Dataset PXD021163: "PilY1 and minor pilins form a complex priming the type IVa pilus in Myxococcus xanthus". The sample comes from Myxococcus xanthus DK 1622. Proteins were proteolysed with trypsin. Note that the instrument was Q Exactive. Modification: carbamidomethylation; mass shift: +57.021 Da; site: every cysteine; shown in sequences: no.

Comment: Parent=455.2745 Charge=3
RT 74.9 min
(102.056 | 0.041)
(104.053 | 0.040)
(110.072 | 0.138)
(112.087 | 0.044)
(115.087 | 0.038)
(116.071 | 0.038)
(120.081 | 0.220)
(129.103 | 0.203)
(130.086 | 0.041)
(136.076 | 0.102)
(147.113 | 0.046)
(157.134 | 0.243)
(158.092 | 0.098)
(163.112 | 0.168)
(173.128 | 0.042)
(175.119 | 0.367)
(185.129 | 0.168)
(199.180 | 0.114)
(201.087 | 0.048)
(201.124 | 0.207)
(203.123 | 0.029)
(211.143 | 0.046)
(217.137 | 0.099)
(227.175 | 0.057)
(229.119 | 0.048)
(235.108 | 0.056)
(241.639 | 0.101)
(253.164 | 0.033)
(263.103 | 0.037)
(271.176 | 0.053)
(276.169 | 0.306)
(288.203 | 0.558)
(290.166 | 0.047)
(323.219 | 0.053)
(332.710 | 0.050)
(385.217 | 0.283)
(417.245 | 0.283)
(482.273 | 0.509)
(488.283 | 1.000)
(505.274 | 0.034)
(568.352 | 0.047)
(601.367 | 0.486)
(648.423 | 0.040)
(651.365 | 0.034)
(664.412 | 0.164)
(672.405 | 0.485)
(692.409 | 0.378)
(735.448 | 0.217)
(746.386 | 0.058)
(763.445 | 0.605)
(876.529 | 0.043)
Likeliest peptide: DLRPPLALAELR, 99%
Formula: C61H106N18O17 | Monoisotopic mass: 1362.7983 Da | Mass error: +2.4 ppm | Share of listed intensity explained: 76% | Source protein: Serine/threonine protein kinase (MXAN_6312, Q1CYT6) | Position in protein: 510-521 | Organism: Myxococcus xanthus | Observed mass: 1362.802 Da | Residues the ladder does not order: D1-L2
Fragment annotation: 102.056 (E immonium); 112.087 (R-NH3 immonium); 157.134 (internal-LA-CO); 158.092 (y1-NH3); 175.119 (y1); 185.129 (internal-LA); 201.087 (internal-AE); 201.124 (a2); 211.143 (internal-PL); 229.119 (b2); 241.639 (b4++); 271.176 (y2-NH3); 288.203 (y2); 290.166 (b5++); 385.217 (b3); 417.245 (y3); 482.273 (b4); 488.283 (y4); 568.352 (y10++); 601.367 (y5); 664.412 (a6); 672.405 (y6); 692.409 (b6); 735.448 (a7); 763.445 (b7); 876.529 (b8)